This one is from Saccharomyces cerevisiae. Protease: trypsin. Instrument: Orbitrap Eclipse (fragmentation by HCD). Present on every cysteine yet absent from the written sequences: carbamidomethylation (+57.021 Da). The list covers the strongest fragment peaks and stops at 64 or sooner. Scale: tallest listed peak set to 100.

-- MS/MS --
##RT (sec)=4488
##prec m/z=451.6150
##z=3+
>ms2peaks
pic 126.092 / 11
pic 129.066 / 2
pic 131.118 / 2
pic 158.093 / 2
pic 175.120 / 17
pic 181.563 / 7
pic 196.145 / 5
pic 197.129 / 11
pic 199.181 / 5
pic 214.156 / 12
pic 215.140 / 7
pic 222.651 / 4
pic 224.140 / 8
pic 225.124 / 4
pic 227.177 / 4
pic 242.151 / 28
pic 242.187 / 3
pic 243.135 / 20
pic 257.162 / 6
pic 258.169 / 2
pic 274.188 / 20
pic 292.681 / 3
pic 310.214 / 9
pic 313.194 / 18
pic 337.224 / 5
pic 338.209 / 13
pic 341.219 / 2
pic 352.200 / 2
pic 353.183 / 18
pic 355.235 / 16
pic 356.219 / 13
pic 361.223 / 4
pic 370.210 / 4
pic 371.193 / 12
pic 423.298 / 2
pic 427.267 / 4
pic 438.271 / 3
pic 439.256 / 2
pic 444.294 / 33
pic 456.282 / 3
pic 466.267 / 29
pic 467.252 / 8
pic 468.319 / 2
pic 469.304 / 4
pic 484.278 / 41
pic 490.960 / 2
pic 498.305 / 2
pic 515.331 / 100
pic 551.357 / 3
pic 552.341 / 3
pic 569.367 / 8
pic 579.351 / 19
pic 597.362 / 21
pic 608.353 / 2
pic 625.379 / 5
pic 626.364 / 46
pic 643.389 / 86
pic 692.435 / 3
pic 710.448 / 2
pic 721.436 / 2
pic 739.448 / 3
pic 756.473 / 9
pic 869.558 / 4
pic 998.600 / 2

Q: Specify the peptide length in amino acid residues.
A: Length: 11 residues.

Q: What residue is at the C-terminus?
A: Arginine, i.e. R.

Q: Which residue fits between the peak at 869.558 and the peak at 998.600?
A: The gap comes to 129.042. The residue that fits is glutamate (E), residue mass 129.043.

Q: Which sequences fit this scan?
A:
1. QLIELLQAK(ac)VR (high)

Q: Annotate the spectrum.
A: 126.09 [imm K(ac)-NH3] | 158.09 [y1-NH3] | 175.12 [y1] | 199.18 [LI-CO internal] | 214.16 [a2] | 215.14 [IE-CO internal] | 222.65 [y3 2+] | 224.14 [b2-H2O] | 225.12 [b2-NH3] | 227.18 [LI internal] | 242.15 [b2] | 243.14 [IE internal] | 257.16 [y2-NH3] | 258.17 [y4 2+] | 274.19 [y2] | 337.22 [b3-H2O] | 338.21 [b3-NH3] | 341.22 [AK(ac)V internal] | 355.24 [b3] | 356.22 [LIE internal] | 370.21 [QAK(ac) internal] | 427.27 [y3-NH3] | 444.29 [y3] | 456.28 [a4] | 466.27 [b4-H2O] | 467.25 [b4-NH3] | 469.30 [LIEL internal] | 484.28 [b4] | 498.31 [y4-NH3] | 515.33 [y4] | 569.37 [a5] | 579.35 [b5-H2O] | 597.36 [b5] | 626.36 [y5-NH3] | 643.39 [y5] | 692.44 [b6-H2O] | 710.45 [b6] | 739.45 [y6-NH3] | 756.47 [y6] | 869.56 [y7] | 998.60 [y8]

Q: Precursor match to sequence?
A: That is an error of +3.3 ppm, since the calculated m/z is 451.6135.

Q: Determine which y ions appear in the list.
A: y1, y2, y3, y4, y5, y6, y7 and y8.

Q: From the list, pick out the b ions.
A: b2, b3, b4, b5 and b6.

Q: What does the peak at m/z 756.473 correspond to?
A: That's y6 at m/z 756.473, in other words the last 6 residues (LQAKVR), charge 1+.